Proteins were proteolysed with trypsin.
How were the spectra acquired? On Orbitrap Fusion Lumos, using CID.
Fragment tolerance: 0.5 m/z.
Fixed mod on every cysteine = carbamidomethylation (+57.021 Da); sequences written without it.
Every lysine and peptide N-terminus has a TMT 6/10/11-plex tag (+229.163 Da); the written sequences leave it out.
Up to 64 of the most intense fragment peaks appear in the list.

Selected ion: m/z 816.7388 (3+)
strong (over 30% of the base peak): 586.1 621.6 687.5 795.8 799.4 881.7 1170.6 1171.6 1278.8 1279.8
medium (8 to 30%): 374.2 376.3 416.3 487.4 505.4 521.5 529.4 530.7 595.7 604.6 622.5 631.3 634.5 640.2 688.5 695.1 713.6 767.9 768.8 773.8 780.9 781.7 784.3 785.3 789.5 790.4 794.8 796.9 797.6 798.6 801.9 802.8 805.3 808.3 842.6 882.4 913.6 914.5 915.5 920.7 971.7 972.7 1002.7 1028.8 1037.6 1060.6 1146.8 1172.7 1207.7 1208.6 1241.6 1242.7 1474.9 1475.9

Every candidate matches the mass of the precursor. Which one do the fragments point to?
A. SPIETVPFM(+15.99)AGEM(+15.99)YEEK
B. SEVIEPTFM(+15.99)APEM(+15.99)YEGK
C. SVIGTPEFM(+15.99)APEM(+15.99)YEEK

Answer: C

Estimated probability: 0.99
Fragment matches:
- y1, 376.3
- b2, 416.3
- y2-H2O, 487.4
- y2, 505.4
- b3, 529.4
- y7 2+, 586.1
- b9 2+, 604.6
- y8 2+, 621.6
- y3, 634.5
- b10 2+, 640.2
- b5, 687.5
- y9 2+, 695.1
- y4, 797.6
- y12 2+, 881.7
- b7, 913.6
- b7 M+1, 914.5
- b8, 1060.6
- y7, 1170.6
- y7 M+1, 1171.6
- b9, 1207.7
- b9 M+1, 1208.6
- y8, 1241.6
- y8 M+1, 1242.7
- b10, 1278.8
- b10 M+1, 1279.8